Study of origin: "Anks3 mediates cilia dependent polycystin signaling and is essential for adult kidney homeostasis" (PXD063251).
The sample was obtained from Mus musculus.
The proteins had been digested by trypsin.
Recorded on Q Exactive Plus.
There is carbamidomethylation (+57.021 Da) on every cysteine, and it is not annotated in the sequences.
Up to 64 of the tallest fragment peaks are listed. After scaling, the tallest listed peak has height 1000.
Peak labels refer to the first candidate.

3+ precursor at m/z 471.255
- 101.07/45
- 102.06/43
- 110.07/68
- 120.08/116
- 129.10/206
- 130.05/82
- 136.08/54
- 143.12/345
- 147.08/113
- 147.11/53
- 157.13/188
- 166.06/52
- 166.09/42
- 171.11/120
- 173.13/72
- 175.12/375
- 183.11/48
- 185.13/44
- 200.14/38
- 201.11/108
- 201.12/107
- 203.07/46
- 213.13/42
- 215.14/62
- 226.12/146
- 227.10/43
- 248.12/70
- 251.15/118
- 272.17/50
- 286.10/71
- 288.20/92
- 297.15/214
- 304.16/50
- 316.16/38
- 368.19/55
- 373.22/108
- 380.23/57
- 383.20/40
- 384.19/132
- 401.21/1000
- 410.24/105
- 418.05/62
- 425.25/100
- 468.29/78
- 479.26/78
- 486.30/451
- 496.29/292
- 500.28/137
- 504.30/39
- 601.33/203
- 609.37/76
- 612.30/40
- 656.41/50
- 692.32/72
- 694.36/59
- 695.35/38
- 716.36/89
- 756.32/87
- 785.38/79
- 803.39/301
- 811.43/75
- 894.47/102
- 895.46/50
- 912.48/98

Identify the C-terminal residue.
Arginine (R)

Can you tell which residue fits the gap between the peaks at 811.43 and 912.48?
They sit 101.05 apart, and that matches threonine (T) (residue mass 101.05).

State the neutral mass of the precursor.
1410.743 Da; that is (m/z − 1.00728) times 3.

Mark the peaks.
immonium Q 101.07, immonium E 102.06, int. AI-CO 157.13, int. IS-CO 173.13, y1 175.12, b2-NH3 183.11, int. AI 185.13, b2 200.14, y3++ 201.11, int. IS 201.12, int. SD 203.07, b4++ 213.13, int. PQ 226.12, int. PE 227.10, int. APQ 297.15, y2 304.16, int. APQA 368.19, y3-H2O 383.20, y3-NH3 384.19, y3 401.21, int. PQAI 410.24, b4 425.25, a5 468.29, b5-NH3 479.26, b5 496.29, y4 500.28, y5 601.33, b6 609.37, int. PQAISD 612.30, y6 716.36, y7-H2O 785.38, y7 803.39, b8 811.43, b9-H2O 894.47, b9 912.48

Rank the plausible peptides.
1) KAPQAISDTVPER (secure)

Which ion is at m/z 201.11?
Peak at m/z 201.11, assigned y3++: the last 3 residues (PER), charge 2+.